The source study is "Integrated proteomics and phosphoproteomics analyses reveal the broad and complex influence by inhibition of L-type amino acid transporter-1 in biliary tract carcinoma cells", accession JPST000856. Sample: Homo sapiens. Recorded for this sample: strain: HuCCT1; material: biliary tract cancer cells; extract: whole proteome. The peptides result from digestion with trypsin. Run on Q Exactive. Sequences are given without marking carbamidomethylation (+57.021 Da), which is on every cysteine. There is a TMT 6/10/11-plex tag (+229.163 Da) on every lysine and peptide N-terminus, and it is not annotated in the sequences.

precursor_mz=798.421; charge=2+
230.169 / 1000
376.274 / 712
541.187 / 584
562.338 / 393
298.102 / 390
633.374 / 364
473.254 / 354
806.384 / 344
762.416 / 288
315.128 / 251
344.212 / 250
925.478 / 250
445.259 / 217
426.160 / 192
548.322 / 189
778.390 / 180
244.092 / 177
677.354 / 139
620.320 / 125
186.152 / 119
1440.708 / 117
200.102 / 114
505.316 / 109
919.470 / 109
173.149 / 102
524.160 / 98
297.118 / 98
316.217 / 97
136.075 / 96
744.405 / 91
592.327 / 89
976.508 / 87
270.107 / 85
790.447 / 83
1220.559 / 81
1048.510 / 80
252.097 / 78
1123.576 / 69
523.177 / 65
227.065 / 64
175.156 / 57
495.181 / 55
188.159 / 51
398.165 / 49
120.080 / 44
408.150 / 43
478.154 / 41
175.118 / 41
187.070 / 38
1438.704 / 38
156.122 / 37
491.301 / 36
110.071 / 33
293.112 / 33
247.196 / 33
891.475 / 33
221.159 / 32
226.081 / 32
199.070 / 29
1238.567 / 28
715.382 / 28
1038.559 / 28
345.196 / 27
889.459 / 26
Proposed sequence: NEFGEIQ[Deamidated]GDK
Match probability: 99%
Modifications: deamidation on Q7; Intensity explained: 45%; Cleavages seen: 8 of 9; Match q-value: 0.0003; Protein: Protein-glutamine gamma-glutamyltransferase 2 (TGM2, P21980); Organism: Homo sapiens; Observed mass: 1594.827 Da; Order not shown by the fragments: G4-E5
Identified fragments: [(120.080, "imm F"), (230.169, "whole tag"), (316.217, "a1"), (344.212, "b1"), (376.274, "y1"), (445.259, "a2"), (473.254, "b2"), (491.301, "y2"), (548.322, "y3"), (592.327, "a3"), (620.320, "b3"), (778.390, "a5"), (790.447, "y5"), (806.384, "b5"), (891.475, "a6"), (919.470, "b6"), (976.508, "y7"), (1048.510, "b7"), (1123.576, "y8"), (1220.559, "b9")]